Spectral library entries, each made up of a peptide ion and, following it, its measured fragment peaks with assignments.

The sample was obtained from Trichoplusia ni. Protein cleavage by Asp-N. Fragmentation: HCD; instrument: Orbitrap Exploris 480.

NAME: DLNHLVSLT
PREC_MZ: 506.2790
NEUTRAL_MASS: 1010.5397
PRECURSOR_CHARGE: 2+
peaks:
120.066 1.00 "y1" | 120.081 0.06 | 129.102 0.12 | 130.050 0.02 | 136.076 0.03 | 155.118 0.02 | 173.129 0.23 | 201.123 0.36 "a2" | 215.139 0.10 "y2-H2O" | 224.115 0.04 "int. NH-CO" |
229.119 0.04 "b2" | 233.150 0.09 "y2" | 251.150 0.07 "int. HL" | 252.110 0.06 "int. NH" | 302.171 0.13 "y3-H2O" | 305.114 0.02 | 316.150 0.02 | 320.890 0.02 | 326.194 0.02 "y6-H2O++" | 332.209 0.02 |
332.694 0.03 | 348.166 0.02 | 350.220 0.04 "int. HLV" | 365.193 0.10 "int. LNH" | 366.191 0.03 | 383.216 0.03 "y7-H2O++" | 393.189 0.02 | 419.241 0.05 | 435.197 0.03 | 437.254 0.02 "int. HLVS" |
439.758 0.02 "y8-H2O++" | 452.225 0.25 "a4" | 463.195 0.03 "b4-NH3" | 464.262 0.04 "int. NHLV" | 466.262 0.02 | 478.276 0.02 "int. LNHL" | 480.220 0.51 "b4" | 488.764 0.03 | 496.316 0.02 | 497.271 0.05 "precursor-H2O++" |
533.282 0.07 | 548.282 0.03 | 551.297 0.03 | 560.318 0.02 | 565.310 0.25 "a5" | 576.280 0.05 "b5-NH3" | 577.343 0.02 | 579.293 0.02 | 593.304 0.57 "b5" | 629.339 0.02 |
646.370 0.02 | 661.367 0.03 | 662.323 0.03 | 664.380 0.06 "a6" | 675.352 0.04 "b6-NH3" | 692.373 0.34 "b6" | 734.382 0.02 | 744.371 0.05 | 751.414 0.04 "a7" | 761.395 0.59 "b7-H2O" |
775.409 0.03 | 779.406 0.31 "b7" | 874.483 0.06 "b8-H2O" | 892.493 0.02 "b8"
$$$$
How sure: near certain, 98%

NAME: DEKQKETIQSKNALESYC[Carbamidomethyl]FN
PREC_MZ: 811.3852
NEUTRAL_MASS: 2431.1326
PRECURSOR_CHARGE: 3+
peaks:
120.081 1.00 "F immonium" | 129.103 0.39 | 133.043 0.39 "C(cam) immonium" | 133.061 0.60 "y1" | 136.076 0.40 "Y immonium" | 215.139 0.04 "int. TI" | 217.082 0.09 "a2" | 217.097 0.05 | 223.107 0.05 "int. SY-CO" | 240.134 0.08 |
251.103 0.05 "int. SY" | 263.088 0.04 | 263.103 0.19 "y2-NH3" | 280.111 0.22 "int. C[Carbamidomethyl]F-CO" | 280.130 0.43 "y2" | 299.171 0.04 "int. NAL" | 308.106 0.13 "int. C[Carbamidomethyl]F" | 320.124 0.05 | 411.134 0.06 "int. SYC[Carbamidomethyl]" | 423.135 0.09 "y3-NH3" |
440.160 0.12 "y3" | 483.221 0.08 "b4-H2O" | 501.231 0.10 "b4" | 604.978 0.04 | 610.651 0.04 | 611.317 0.04 "b5-H2O" | 629.327 0.06 "b5" | 656.006 0.05 | 693.364 0.04 | 750.888 0.09 "b13++" |
758.371 0.05 "b6" | 795.896 0.05 | 806.408 0.04 | 807.427 0.05 "b14++" | 807.927 0.07 "b14++ 13C" | 827.477 0.04 | 841.422 0.04 | 858.455 0.04 | 859.416 0.07 "b7" | 863.443 0.06 "b15-NH3++" |
871.950 0.15 "b15++" | 872.939 0.04 | 873.969 0.05 | 880.492 0.07 | 906.461 0.07 "b16-H2O++" | 915.463 0.17 "b16++" | 915.967 0.21 "b16++ 13C" | 954.492 0.07 "b8-H2O" | 958.507 0.04 | 972.500 0.15 "b8" |
983.502 0.09 | 983.793 0.04 | 988.495 0.08 "b17-NH3++" | 996.997 0.12 "b17++" | 1006.022 0.04 | 1020.007 0.04 | 1031.513 0.10 | 1068.503 0.04 "b18-NH3++" | 1077.017 0.07 "b18++" | 1077.517 0.10 "b18++ 13C" |
1100.562 0.11 "b9" | 1137.552 0.04 | 1187.573 0.06 | 1223.113 0.04
$$$$
How sure: near certain, 99%